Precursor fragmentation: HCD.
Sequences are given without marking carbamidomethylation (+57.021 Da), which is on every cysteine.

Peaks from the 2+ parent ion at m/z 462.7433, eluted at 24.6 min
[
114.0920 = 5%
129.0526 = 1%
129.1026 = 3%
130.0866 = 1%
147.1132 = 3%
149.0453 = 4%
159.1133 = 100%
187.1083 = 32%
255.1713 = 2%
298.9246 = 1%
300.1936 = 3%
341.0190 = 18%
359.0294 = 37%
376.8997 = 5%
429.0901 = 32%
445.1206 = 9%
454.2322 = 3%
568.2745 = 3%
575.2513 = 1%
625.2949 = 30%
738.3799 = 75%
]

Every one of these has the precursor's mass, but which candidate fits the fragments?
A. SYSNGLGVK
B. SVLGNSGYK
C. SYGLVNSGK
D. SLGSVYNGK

B.

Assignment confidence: 99%
Assignments: 147.1132 (y1), 454.2322 (y4), 568.2745 (y5), 625.2949 (y6), 738.3799 (y7), 187.1083 (b2), 300.1936 (b3), 129.1026 (y1-H2O), 130.0866 (y1-NH3), 159.1133 (a2)